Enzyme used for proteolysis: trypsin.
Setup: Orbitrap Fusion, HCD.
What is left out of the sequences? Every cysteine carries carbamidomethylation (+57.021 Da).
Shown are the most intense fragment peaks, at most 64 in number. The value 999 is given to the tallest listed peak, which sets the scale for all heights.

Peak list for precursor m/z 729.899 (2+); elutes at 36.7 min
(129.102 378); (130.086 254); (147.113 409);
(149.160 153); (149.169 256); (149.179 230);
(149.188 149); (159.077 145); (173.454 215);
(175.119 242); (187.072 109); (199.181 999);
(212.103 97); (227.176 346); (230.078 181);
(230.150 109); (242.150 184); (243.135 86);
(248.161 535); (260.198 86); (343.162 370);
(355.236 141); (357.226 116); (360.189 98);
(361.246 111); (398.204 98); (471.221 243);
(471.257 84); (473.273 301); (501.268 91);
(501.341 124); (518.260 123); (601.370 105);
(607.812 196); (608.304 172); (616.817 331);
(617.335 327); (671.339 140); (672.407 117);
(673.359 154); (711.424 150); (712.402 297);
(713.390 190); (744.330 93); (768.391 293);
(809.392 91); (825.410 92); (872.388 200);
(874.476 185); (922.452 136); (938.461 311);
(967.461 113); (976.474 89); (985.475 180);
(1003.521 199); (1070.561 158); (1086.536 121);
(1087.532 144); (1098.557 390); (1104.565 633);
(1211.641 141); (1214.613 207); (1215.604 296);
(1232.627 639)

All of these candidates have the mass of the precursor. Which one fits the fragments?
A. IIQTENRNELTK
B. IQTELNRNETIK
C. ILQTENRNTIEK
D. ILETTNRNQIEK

Option A. For the b and y ions, the match counts are 13 for A, 7 for B, 10 for C and 6 for D.

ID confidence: secure
Peaks accounted for:
147.113	y1
248.161	y2
361.246	y3
874.476	y7
1003.521	y8
1104.565	y9
1232.627	y10
616.817	y10^2
673.359	y11^2
227.176	b2
355.236	b3
1098.557	b9
1211.641	b10
129.102	y1-H2O
130.086	y1-NH3
230.150	y2-H2O
1087.532	y9-NH3
1214.613	y10-H2O
1215.604	y10-NH3
607.812	y10-H2O^2
608.304	y10-NH3^2
199.181	a2
1070.561	a9
242.150	int. IQ
243.135	int. EL